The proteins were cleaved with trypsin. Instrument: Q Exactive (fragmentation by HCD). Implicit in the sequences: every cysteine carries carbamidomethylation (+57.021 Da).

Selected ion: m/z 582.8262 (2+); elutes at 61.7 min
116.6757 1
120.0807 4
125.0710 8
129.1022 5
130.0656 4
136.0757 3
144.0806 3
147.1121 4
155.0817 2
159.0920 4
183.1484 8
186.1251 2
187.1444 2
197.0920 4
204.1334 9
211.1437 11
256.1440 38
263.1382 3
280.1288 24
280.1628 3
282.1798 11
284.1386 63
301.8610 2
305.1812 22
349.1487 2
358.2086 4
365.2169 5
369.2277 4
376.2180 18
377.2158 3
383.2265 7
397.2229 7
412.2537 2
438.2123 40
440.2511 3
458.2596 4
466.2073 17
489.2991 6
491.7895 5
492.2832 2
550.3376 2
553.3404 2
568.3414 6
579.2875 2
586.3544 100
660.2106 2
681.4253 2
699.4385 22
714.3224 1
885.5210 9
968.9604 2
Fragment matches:
- 147.11: y1
- 204.13: y2
- 305.18: y3
- 376.22: y4
- 489.30: y5
- 586.35: y6
- 699.44: y7
- 885.52: y8
- 491.79: y9 2+
- 280.13: b3
- 466.21: b4
- 579.29: b5
- 129.10: y1-H2O
- 186.13: y2-H2O
- 358.21: y4-H2O
- 568.34: y6-H2O
- 681.43: y7-H2O
- 155.08: a2
- 438.21: a4
- 183.15: LP-CO internal
- 211.14: LP internal
- 256.14: PW-CO internal
- 282.18: PLA internal
- 284.14: PW internal
- 383.23: PLAT internal
- 397.22: PWL internal
- 440.25: PLATG internal
- 159.09: imm. W
Proposed sequence: [Gln->pyro-Glu]-QAPWLPLATGK
Est. probability: 0.99
Runners-up: none found
Modified residues: cyclisation to pyroglutamate on the N-terminus; Formula: C56H85N13O14; Calculated mass: 1163.6339 Da; Error: +3.4 ppm; Explained intensity: 87%; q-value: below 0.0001; Measured neutral mass: 1163.638 Da; Order taken from the database: Q1-A2